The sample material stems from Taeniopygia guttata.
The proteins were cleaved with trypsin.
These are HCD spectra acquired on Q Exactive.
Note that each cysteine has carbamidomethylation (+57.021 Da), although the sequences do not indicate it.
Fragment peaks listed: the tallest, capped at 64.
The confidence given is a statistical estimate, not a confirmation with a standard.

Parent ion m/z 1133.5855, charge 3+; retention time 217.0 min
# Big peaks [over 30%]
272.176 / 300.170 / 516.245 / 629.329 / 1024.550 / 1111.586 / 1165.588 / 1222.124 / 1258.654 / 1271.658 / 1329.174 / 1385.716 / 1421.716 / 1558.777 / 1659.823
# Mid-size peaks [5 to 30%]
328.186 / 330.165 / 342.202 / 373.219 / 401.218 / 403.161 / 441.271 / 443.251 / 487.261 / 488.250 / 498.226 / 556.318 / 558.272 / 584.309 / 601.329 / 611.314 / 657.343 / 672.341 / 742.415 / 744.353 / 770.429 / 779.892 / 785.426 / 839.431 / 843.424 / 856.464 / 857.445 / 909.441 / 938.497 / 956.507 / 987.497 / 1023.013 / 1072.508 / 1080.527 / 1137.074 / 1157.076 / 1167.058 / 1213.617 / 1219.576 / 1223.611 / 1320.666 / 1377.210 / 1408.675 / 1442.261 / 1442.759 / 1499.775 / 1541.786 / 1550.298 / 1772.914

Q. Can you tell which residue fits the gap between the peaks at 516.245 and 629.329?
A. The interval measures 113.084 and matches leucine or isoleucine (L/I), residue mass 113.084.

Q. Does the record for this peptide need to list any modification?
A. No reportable modification.

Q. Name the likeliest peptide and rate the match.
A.
1. IWTDLLDVLGIDASNLTHYFSPAAIANNPTR - secure

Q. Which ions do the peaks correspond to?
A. 1165.588 y22 2+; 1222.124 y23 2+; 1024.550 y10; 1258.654 y12; 1111.586 y11; 1329.174 y25 2+; 300.170 b2; 1421.716 y13; 1558.777 y14; 1385.716 y26 2+; 272.176 a2; 516.245 b4; 629.329 b5; 1659.823 y15; 1271.658 y24 2+; 1080.527 y20 2+; 1550.298 y29 2+; 672.341 y6; 1023.013 y19 2+; 330.165 internal TDL; 443.251 internal TDLL; 403.161 internal WTD; 857.445 b7; 956.507 b8; 1442.759 y27 2+ isotope; 373.219 y3; 1137.074 y21 2+; 742.415 b6; 785.426 y7; 1157.076 y22-NH3 2+; 342.202 internal DLL; 1499.775 y28 2+; 856.464 y8; 611.314 b5-H2O; 987.497 y18 2+; 1541.786 y29-NH3 2+; 487.261 y4; 488.250 a4; 938.497 b8-H2O; 1320.666 y25-NH3 2+; 1213.617 y23-NH3 2+; 401.218 b3; 1772.914 y16; 1442.261 y27 2+; 441.271 internal LLDV; 328.186 internal LDV; 839.431 b7-H2O; 779.892 y14 2+; 1377.210 y26-NH3 2+

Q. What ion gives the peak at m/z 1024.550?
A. It is y10 at m/z 1024.550: the last 10 residues (PAAIANNPTR), charge 1+.

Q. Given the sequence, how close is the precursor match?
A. Theoretical m/z 1133.5842; mass error +1.2 ppm.

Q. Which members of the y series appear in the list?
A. y3, y4, y6, y7, y8, y10, y11, y12, y13, y14, y15, y16, y18, y19, y20, y21, y22, y23, y24, y25, y26, y27, y28 and y29.

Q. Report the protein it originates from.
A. BRI3 binding protein (BRI3BP, A0A674GRX7), residues 89 to 119.